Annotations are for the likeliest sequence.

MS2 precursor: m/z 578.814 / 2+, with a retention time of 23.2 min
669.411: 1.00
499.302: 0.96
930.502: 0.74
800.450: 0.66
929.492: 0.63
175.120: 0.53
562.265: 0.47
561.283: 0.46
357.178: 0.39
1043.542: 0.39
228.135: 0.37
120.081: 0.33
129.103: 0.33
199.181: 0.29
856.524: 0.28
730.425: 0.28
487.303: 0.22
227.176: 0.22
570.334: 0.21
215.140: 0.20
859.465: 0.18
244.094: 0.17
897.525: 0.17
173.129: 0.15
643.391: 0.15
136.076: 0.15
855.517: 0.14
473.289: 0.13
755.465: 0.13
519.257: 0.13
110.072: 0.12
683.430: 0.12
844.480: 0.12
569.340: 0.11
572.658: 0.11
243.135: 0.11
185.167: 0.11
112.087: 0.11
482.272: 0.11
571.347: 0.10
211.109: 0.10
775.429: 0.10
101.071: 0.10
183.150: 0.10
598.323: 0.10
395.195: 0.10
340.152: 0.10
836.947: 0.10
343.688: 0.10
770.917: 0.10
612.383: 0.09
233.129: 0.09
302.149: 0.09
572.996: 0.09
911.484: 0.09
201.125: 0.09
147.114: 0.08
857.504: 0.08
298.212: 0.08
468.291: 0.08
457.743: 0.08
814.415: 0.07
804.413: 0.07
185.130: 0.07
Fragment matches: y1 +R at 175.120; y4 +PLN at 499.302; y5 +L at 612.383; y6 +G at 669.411; y7 +M at 800.450; y8 +E at 929.492; y9 +N at 1043.542; b2 +IN at 228.135; b3 +E at 357.178; y4-NH3 at 482.272; y8-H2O at 911.484; b2-NH3 at 211.109; b3-NH3 at 340.152; imm. R-NH3 at 112.087; y8 isotope at 930.502
Suggested sequence: INEMGLPLNR
Conf.: very high
Modified residues: none; Formula: C49H85N15O15S; Monoisotopic mass: 1155.6070 Da; Matched intensity: 46%; Cleavages seen: 7 of 9; Protein: CO dehydrogenase/acetyl-CoA synthase delta subunit (DEACI_1301, A0A8S0Y3A1); Taxon: Acididesulfobacillus acetoxydans; Precursor neutral mass: 1155.613 Da; Order not shown by the fragments: P7-N9

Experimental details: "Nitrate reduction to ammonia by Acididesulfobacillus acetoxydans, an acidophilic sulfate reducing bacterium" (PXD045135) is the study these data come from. Organism of origin: Acididesulfobacillus acetoxydans. Conditions of this sample: strain: DSM 29876; material: cells; medium: anoxic basal medium with glycerol and yeast extract; time: mid-exponential phase; treatment: nitrate as electron acceptor (20 mM nitrate). The proteins had been digested by trypsin. Precursors were fragmented using HCD; instrument: Orbitrap Exploris 480.